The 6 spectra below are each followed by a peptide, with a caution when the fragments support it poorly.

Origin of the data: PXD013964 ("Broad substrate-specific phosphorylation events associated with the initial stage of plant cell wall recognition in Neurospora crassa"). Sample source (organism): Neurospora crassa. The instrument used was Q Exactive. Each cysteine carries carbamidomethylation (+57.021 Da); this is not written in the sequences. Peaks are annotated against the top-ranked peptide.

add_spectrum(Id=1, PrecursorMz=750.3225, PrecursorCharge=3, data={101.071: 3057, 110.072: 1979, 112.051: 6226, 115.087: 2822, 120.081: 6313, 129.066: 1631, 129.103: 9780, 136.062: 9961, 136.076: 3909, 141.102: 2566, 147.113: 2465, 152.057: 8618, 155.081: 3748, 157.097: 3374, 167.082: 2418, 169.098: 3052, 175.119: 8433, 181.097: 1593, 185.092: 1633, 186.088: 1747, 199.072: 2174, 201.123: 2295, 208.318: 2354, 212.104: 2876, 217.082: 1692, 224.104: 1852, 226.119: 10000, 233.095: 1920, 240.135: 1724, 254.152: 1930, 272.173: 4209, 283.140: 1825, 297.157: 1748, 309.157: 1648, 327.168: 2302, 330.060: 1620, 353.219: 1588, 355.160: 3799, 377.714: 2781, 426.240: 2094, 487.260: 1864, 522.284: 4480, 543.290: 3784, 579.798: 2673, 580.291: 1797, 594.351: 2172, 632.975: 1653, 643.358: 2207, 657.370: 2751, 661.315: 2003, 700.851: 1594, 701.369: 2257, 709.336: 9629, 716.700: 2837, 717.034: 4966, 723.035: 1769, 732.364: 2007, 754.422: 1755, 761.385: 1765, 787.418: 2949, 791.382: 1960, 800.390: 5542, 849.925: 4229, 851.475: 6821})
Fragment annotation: y(1)+ +R 175.119; y(4)+ +PNT 487.260; y(5)+ +R 643.358; y(9)++ 522.284; y(10)++ +D 579.798; y(13)++ +GSD 709.336; b(2)+ +GV 157.097; y(15)-H3PO4++ 800.390; y(16)-H3PO4++ 849.925; b(3)-H3PO4+ 226.119; b(4)-H3PO4+ 355.160; a(2)+ 129.103; y(10)++ iso1 580.291
Interpretation: GVS(ph)EVS(ph)IGSDDSELARPNTR
Assignment confidence: 0.98
Neutral mass: 2247.946 Da

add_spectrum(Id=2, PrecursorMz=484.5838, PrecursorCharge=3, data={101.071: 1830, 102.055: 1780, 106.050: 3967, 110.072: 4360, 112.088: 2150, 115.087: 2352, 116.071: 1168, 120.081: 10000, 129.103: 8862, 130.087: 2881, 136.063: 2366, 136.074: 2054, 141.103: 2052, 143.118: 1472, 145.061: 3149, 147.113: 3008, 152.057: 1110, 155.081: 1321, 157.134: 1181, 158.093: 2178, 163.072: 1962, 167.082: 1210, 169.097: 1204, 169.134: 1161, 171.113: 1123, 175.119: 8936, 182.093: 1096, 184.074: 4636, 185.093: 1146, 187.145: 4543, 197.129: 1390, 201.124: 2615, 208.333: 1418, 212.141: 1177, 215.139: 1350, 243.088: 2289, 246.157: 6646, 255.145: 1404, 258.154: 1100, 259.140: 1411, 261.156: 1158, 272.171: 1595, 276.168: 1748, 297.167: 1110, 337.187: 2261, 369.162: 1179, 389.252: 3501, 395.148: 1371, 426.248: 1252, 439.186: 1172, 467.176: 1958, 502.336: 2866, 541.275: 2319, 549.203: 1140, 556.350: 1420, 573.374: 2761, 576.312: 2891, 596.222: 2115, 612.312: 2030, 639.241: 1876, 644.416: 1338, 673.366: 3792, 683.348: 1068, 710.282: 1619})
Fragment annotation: y(1)+ +R 175.119; y(2)+ +T 276.168; y(3)+ +L 389.252; y(4)+ +I 502.336; y(5)+ +A 573.374; y(6)+ +A 644.416; b(3)+ +GRT(ph) 395.148; y(1)-NH3+ 158.093; y(2)-H2O+ 258.154; y(2)-NH3+ 259.140; y(5)-NH3+ 556.350; b(3)-H3PO4+ 297.167; R-NH3 immonium 112.088
Interpretation: GRT(ph)PGTGTAAILTR
Assignment confidence: 0.95
Neutral mass: 1450.730 Da

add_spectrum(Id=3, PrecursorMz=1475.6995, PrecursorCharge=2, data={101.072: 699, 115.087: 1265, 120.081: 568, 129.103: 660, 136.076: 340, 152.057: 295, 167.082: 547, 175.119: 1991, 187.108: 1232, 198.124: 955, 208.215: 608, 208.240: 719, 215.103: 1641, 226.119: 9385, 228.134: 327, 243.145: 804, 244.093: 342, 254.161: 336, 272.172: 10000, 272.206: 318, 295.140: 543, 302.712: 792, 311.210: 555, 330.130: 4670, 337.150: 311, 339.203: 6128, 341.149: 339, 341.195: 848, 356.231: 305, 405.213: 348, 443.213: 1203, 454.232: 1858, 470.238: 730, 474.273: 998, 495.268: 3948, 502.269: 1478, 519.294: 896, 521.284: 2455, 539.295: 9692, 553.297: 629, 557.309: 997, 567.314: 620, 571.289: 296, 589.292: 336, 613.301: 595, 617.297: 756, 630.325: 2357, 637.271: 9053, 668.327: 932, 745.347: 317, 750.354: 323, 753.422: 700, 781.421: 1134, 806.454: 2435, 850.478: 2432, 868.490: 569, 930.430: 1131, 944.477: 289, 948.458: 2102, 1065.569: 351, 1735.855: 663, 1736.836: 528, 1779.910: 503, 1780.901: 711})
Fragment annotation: none made
Interpretation: no reliable match
Neutral mass: 2949.384 Da

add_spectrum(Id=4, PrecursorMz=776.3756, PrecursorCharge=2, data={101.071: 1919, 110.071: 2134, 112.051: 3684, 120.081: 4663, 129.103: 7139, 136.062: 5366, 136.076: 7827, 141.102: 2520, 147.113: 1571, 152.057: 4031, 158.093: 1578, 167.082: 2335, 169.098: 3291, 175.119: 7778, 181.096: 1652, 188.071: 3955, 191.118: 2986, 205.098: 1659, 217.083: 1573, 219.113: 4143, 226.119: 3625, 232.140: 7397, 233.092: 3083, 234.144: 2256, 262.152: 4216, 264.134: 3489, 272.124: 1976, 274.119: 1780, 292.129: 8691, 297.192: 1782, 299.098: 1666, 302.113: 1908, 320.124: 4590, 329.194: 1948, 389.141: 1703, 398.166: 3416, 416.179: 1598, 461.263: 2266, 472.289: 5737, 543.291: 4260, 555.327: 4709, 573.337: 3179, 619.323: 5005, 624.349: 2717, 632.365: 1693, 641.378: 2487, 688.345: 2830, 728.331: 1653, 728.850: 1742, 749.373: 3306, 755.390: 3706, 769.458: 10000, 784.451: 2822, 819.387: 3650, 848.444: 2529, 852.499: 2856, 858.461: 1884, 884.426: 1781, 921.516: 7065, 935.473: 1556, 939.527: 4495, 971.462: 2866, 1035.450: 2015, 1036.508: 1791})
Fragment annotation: y(1)+ +R 175.119; y(2)+ +S 262.152; y(4)+ +PI 472.289; y(5)+ +T 573.337; y(7)+ +PV 769.458; b(3)+ +VGD 272.124; b(5)+ +GS 416.179; y(1)-NH3+ 158.093; y(5)-H2O+ 555.327; y(8)-H3PO4+ 852.499; y(9)-H3PO4+ 939.527; b(5)-H2O+ 398.166; a(2)+ 129.103
Interpretation: VGDGSVST(ph)PVTPISR
Assignment confidence: 0.90
Alternatives: VGDGSVS(ph)TPVTPISR - 0.05
Neutral mass: 1550.737 Da

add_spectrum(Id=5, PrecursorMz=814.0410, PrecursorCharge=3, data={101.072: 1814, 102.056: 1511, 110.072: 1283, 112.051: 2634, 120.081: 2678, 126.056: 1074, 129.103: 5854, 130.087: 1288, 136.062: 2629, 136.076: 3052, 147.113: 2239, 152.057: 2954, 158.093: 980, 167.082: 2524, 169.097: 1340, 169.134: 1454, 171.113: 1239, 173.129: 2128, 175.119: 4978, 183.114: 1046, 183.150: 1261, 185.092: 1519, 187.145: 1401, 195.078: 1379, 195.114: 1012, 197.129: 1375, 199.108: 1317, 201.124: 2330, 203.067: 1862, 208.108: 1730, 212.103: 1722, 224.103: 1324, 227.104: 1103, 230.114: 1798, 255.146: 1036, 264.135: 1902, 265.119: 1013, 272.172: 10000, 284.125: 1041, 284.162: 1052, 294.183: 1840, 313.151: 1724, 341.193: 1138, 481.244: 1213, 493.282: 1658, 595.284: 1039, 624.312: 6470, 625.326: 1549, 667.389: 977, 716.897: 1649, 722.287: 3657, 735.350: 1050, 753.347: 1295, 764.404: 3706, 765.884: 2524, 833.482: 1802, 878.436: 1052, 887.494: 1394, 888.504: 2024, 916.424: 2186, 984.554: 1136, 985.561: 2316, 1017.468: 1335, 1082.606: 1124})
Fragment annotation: none made
Interpretation: unknown
Neutral mass: 2439.101 Da

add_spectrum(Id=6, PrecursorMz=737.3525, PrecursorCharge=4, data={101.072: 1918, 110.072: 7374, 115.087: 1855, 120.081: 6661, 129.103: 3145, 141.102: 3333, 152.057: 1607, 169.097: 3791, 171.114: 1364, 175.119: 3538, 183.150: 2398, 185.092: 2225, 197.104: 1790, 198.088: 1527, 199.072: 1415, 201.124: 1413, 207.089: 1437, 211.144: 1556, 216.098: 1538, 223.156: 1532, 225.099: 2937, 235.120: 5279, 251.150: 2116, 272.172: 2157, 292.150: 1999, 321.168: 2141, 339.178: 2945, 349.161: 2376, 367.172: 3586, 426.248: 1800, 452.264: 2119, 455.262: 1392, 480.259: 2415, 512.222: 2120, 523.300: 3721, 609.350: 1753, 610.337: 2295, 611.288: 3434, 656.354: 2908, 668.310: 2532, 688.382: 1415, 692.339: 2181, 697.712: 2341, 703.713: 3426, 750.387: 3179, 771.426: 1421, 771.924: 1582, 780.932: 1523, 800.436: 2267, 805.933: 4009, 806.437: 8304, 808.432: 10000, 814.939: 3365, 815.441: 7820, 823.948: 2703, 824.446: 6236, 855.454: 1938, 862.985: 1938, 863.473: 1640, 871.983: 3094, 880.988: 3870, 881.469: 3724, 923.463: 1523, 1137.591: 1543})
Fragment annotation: none made
Interpretation: unknown
Neutral mass: 2945.381 Da